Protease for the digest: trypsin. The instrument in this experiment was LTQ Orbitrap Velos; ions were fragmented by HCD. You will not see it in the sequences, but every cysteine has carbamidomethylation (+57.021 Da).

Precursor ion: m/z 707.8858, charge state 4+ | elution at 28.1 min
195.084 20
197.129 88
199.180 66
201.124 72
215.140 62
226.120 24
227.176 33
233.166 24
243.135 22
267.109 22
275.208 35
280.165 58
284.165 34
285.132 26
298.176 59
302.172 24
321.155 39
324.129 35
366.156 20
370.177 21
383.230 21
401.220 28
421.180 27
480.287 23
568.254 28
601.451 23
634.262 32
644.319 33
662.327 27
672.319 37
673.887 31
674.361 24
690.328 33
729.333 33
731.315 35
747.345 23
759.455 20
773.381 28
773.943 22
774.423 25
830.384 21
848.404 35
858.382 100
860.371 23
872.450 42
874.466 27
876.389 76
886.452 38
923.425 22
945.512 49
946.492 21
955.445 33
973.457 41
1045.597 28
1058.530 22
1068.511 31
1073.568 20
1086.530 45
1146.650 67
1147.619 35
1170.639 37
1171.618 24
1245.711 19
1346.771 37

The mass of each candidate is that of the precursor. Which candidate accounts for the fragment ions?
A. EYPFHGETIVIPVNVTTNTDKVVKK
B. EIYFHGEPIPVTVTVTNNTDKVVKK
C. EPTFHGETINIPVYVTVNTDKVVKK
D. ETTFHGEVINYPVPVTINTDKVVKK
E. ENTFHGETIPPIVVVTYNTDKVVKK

The answer is EIYFHGEPIPVTVTVTNNTDKVVKK, option B. Matched b and y ions by option: 8 for A, 14 for B, 2 for C, 2 for D and 2 for E.

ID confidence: 0.99
Assignments: a2 = 215.140, b2 = 243.135, y2 = 275.208, int(PVT-H2O) = 280.165, int(PVT) = 298.176, int(TVT) = 302.172, int(HGE) = 324.129, y5 = 601.451, a5 = 662.327, b5-H2O = 672.319, y12++ = 673.887, b5 = 690.328, b6-H2O = 729.333, b6 = 747.345, y14++ = 773.943, b7-H2O = 858.382, b7 = 876.389, b8-H2O = 955.445, b8 = 973.457, y9 = 1045.597, a9 = 1058.530, b9-H2O = 1068.511, b9 = 1086.530, y10 = 1146.650, y11 = 1245.711, y12 = 1346.771